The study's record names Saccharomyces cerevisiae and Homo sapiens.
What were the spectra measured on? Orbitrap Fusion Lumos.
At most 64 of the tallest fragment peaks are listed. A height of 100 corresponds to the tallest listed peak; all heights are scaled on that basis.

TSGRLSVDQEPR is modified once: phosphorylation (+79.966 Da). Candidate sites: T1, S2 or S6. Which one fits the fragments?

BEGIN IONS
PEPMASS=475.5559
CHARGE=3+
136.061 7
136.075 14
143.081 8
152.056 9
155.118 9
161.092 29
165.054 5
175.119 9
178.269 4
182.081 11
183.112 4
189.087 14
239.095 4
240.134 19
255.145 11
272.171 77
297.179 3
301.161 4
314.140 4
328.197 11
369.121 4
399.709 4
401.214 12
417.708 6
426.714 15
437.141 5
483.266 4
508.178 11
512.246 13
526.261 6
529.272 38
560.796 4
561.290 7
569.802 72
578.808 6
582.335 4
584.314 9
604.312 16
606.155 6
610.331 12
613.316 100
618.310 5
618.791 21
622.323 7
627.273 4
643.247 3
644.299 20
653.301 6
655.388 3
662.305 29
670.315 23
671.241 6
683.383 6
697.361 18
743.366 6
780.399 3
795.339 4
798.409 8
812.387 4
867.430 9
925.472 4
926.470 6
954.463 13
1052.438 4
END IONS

The fragment evidence, b2 at 189.087 and y10++ at 618.791, agrees with S6 but not with S2. The modification must be on S6, not on T1, to fit b2 at 189.087, y10++ at 618.791 and y11++ at 662.305. It sits on S6: TSGRLS(ph)VDQEPR.

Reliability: strong
What each peak is:
175.119	y1
272.171	y2
401.214	y3
529.272	y4
644.299	y5
743.366	y6
618.791	y10++
662.305	y11++
189.087	b2
255.145	y2-NH3
627.273	y5-NH3
314.140	y5-NH3++
812.387	y7-H3PO4
925.472	y8-H3PO4
569.802	y10-H3PO4++
613.316	y11-H3PO4++
653.301	y11-H2O++
584.314	b6-H3PO4
683.383	b7-H3PO4
798.409	b8-H3PO4
399.709	b8-H3PO4++
926.470	b9-H3PO4
161.092	a2
301.161	int. SGR